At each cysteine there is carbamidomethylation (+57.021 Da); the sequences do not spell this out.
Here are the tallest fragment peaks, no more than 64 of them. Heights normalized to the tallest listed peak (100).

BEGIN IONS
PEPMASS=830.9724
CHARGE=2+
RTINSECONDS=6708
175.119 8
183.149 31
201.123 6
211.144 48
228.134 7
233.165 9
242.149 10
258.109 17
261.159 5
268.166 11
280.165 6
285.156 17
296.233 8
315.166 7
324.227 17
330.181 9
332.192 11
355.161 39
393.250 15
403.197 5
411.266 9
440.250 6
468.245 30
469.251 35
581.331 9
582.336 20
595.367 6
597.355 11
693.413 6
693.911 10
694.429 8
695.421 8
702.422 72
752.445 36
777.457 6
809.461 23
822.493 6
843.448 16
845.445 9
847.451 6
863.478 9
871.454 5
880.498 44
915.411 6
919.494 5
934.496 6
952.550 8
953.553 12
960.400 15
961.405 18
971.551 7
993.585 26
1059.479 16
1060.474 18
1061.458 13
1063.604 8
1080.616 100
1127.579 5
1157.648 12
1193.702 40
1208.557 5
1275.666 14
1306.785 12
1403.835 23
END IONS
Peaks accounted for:
* 332.192 = y3
* 469.251 = y4
* 582.336 = y5
* 695.421 = y6
* 809.461 = y7
* 880.498 = y8
* 993.585 = y9
* 1080.616 = y10
* 1193.702 = y11
* 597.355 = y11(2+)
* 1306.785 = y12
* 1403.835 = y13
* 702.422 = y13(2+)
* 258.109 = b2
* 355.161 = b3
* 468.245 = b4
* 581.331 = b5
* 201.123 = y2-NH3
* 315.166 = y3-NH3
* 863.478 = y8-NH3
* 693.413 = y13-H2O(2+)
* 693.911 = y13-NH3(2+)
* 440.250 = a4
* 183.149 = internal PL-CO
* 211.144 = internal PL
* 228.134 = internal NI
* 324.227 = internal PLI
Call: [+43.0058]-DVPLISLANILHNAK (confident, 99%)
PTMs: carbamylation on the N-terminus
Molecular formula: C74H125N21O22
Calculated monoisotopic mass: 1659.9308 Da
Explained intensity: 64%
Backbone bonds with an ion: 11 of 14
Protein match: Tetratricopeptide repeat protein 17 (TTC17, Q96AE7)
Location: 1051-1065
Neutral mass: 1659.930 Da

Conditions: The sample originates from Homo sapiens. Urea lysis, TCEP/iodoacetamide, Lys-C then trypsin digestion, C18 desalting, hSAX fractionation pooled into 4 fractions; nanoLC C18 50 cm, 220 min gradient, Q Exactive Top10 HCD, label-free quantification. The protein sample was treated with trypsin for digestion. Fragmentation was carried out by HCD.